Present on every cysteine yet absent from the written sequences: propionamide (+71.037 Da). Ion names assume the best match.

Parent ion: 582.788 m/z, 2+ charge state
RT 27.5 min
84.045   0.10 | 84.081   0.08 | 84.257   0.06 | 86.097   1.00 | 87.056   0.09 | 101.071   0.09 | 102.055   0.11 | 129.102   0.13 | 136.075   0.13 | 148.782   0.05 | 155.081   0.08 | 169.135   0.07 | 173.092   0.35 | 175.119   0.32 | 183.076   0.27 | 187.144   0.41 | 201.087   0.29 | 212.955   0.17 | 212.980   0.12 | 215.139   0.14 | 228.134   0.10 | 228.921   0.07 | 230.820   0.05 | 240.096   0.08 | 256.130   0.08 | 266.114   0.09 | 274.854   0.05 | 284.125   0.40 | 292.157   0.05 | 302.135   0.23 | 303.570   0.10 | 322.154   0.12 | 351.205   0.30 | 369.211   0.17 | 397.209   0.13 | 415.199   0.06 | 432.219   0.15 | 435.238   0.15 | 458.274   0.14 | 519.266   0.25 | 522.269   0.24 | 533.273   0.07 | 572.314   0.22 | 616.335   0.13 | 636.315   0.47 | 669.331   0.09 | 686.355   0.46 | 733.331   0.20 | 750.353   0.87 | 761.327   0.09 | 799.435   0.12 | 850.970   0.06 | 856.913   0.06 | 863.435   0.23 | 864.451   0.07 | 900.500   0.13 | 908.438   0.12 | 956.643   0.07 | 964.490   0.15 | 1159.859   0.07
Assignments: 175.119 (y_1), 322.154 (y_2), 435.238 (y_3), 522.269 (y_4), 636.315 (y_5), 750.353 (y_6), 863.435 (y_7), 432.219 (y_7++), 964.490 (y_8), 201.087 (b_2), 302.135 (b_3), 458.274 (y_4-CH4SO), 572.314 (y_5-CH4SO), 686.355 (y_6-CH4SO), 733.331 (y_6-NH3), 183.076 (b_2-H2O), 284.125 (b_3-H2O), 397.209 (b_4-H2O), 102.055 (a_1), 173.092 (a_2), 187.144 (internal TL-CO), 215.139 (internal TL), 228.134 (internal LN), 84.045 (E-H2O immonium), 86.097 (L/I immonium), 87.056 (N immonium)
Peptide: EATLNNSLM(ox)R (confidence 99%)
Mods: oxidation on M9 | Intensity explained: 68% | Bond coverage: 8 of 9 | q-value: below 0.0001 | Protein match: Kinesin family member 13B (KIF13B, A0A3Q1NM85) | Position in protein: 813-822 | Protein's organism: Bos taurus | Measured neutral mass: 1163.561 Da

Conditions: Species: Bos taurus. Sample conditions: strain: German Holstein; material: kidney cortex and medulla; medium: total mixed ration, 15% crude protein. Peptides were generated by digestion with trypsin. Data were collected on Q Exactive HF.